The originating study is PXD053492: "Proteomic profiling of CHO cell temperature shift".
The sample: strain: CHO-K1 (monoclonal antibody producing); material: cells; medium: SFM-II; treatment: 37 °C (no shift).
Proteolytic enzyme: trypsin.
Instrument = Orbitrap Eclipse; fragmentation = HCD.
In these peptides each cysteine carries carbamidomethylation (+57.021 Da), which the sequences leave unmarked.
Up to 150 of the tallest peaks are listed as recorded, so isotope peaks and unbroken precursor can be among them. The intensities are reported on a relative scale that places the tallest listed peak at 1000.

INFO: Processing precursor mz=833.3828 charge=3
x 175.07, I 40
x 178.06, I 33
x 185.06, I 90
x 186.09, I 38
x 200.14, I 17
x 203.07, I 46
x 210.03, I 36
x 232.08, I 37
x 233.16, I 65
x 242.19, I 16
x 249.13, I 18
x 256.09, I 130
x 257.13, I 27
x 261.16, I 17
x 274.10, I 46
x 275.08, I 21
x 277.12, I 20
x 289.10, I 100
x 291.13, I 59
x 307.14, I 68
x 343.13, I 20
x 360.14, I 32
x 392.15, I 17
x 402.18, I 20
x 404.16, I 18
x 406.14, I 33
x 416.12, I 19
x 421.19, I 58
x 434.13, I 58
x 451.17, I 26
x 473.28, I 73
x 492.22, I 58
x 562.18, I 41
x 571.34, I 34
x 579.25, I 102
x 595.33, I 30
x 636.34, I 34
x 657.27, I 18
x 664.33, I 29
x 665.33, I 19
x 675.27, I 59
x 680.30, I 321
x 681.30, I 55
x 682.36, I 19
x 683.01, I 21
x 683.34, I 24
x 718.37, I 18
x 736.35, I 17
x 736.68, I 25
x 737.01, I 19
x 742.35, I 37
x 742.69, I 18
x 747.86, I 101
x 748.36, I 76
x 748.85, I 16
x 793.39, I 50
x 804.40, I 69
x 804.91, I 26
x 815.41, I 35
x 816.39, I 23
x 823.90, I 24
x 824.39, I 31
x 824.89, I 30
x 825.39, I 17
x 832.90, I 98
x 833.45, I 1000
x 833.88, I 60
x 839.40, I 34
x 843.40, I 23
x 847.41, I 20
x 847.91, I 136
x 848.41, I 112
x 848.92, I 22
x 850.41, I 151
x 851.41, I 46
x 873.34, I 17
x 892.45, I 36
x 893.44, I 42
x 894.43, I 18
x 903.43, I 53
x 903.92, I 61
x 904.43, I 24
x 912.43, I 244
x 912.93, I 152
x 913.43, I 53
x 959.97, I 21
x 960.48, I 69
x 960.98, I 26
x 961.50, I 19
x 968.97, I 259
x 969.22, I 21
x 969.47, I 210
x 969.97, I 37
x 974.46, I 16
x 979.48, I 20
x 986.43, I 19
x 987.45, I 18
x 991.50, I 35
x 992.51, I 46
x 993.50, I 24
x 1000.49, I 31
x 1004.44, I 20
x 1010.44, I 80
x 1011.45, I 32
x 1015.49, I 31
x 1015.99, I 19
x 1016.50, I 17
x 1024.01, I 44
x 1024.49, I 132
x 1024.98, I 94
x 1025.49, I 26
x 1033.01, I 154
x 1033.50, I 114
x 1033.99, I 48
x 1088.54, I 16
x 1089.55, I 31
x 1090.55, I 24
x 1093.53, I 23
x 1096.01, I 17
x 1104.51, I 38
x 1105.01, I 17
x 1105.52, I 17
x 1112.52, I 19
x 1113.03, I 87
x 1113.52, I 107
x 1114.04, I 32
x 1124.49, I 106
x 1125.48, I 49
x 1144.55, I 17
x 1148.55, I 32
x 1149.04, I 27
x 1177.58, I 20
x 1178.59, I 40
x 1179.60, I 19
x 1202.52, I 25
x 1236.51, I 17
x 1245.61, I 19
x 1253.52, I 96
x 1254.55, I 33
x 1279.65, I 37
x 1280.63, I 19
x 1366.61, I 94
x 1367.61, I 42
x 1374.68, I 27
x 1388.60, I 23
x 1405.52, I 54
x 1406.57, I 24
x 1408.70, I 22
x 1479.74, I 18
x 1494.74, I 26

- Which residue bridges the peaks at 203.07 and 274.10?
  Subtraction gives 71.03, which matches the residue mass of alanine (A) (71.04).

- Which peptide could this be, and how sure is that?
  DSACQLESLKLENCGITSANCK
Certainty: very strong, 99%

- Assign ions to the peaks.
  175.07 is a2+ | 185.06 is b2-H2O+ | 186.09 is int(AN) | 203.07 is b2+ | 232.08 is int(AC) | 242.19 is int(LK) | 256.09 is b3-H2O+ | 274.10 is b3+ | 275.08 is int(NC) | 289.10 is int(CQ) | 307.14 is y2+ | 360.14 is int(ACQ) | 402.18 is int(CQL) | 404.16 is y3-NH3+ | 406.14 is a4+ | 416.12 is b4-H2O+ | 421.19 is y3+ | 434.13 is b4+ | 492.22 is y4+ | 579.25 is y5+ | 657.27 is b6-H2O+ | 675.27 is b6+ | 680.30 is y6+ | 681.30 is y6+ isotope | 742.35 is y19+++ | 742.69 is y19+++ isotope | 747.86 is y13++ | 748.36 is y13++ isotope | 748.85 is y13++ 2nd isotope | 793.39 is y7+ | 804.40 is y14++ | 804.91 is y14++ isotope | 839.40 is y15-NH3++ | 847.91 is y15++ | 848.41 is y15++ isotope | 848.92 is y15++ 2nd isotope | 850.41 is y8+ | 851.41 is y8+ isotope | 873.34 is b8-H2O+ | 903.43 is y16-H2O++ | 903.92 is y16-H2O++ isotope | 912.43 is y16++ | 912.93 is y16++ isotope | 913.43 is y16++ 2nd isotope | 959.97 is y17-H2O++ | 968.97 is y17++ | 969.47 is y17++ isotope | 969.97 is y17++ 2nd isotope | 986.43 is b9-H2O+ | 1004.44 is b9+ | 1010.44 is y9+ | 1024.49 is y18-NH3++ | 1024.98 is y18-NH3++ isotope | 1025.49 is y18-NH3++ 2nd isotope | 1033.01 is y18++ | 1033.50 is y18++ isotope | 1104.51 is y19-NH3++ | 1105.01 is y19-NH3++ isotope | 1105.52 is y19-NH3++ 2nd isotope | 1113.03 is y19++ | 1124.49 is y10+ | 1148.55 is y20++ | 1236.51 is y11-NH3+ | 1245.61 is b11+ | 1253.52 is y11+ | 1366.61 is y12+ | 1367.61 is y12+ isotope